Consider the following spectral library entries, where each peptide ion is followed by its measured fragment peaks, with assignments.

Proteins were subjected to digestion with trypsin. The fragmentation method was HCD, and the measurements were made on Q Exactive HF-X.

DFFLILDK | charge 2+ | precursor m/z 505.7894
103.056	1	?
120.083	39	imm F
129.104	7	y1-H2O
130.067	2	?
130.088	3	y1-NH3
147.115	10	y1
172.078	2	?
175.089	8	?
185.167	3	?
190.089	2	?
199.183	9	LI-CO internal
200.204	6	?
217.100	5	?
218.214	2	?
226.121	1	?
227.179	15	LI internal
233.168	8	FL-CO internal
235.111	100	a2
244.133	2	y2-H2O
244.231	1	?
245.095	2	b2-H2O
261.163	14	FL internal
262.143	19	y2
263.106	22	b2
267.152	2	FF-CO internal
279.174	9	?
295.149	1	FF internal
300.921	4	?
300.963	1	?
329.227	1	?
340.264	1	LIL internal
342.208	3	ILD internal
357.219	1	y3-H2O
364.170	2	?
365.156	1	?
374.249	10	FLI internal
375.228	23	y3
410.177	7	b3
418.952	1	?
469.733	1	?
487.333	2	FLIL internal
488.316	21	y4
489.328	3	?
523.263	2	b4
601.401	22	y5
679.818	1	?
748.471	38	y6
763.900	2	?
Match confidence: 0.99